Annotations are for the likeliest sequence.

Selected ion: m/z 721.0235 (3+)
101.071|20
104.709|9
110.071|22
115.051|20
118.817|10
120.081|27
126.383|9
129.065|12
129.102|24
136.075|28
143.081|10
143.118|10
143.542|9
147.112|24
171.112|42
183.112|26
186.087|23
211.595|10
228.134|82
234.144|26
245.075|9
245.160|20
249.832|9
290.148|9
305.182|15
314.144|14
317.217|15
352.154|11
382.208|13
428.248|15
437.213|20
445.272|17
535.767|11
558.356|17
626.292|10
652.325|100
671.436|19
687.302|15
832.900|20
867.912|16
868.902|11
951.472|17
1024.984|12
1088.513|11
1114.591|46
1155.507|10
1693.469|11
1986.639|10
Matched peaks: 147.112 -> y1 | 234.144 -> y2 | 305.182 -> y3 | 652.325 -> y6 | 951.472 -> y9 | 867.912 -> y16++ | 171.112 -> b2 | 228.134 -> b3 | 129.102 -> y1-H2O | 535.767 -> y10-H2O++ | 143.118 -> a2 | 115.051 -> internal GG | 143.081 -> internal AA | 186.087 -> internal GQ | 290.148 -> internal AAF | 314.144 -> internal GGQA | 437.213 -> internal HALD | 101.071 -> Q immonium | 110.071 -> H immonium | 120.081 -> F immonium | 136.075 -> Y immonium
Shortlist:
1. IGGQAAFIDAEHALDPSYASK | 0.90
PTMs: none
Chemical formula: C96H145N25O32
Theoretical neutral mass: 2160.0487 Da
Mass error: -0.0 ppm
Explained intensity: 59%
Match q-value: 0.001
Precursor neutral mass: 2160.049 Da

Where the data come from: The proteins had been digested by trypsin. The spectra were recorded on Q Exactive. Fragment m/z values are singly charged equivalents where a charge could be assigned, and as recorded otherwise.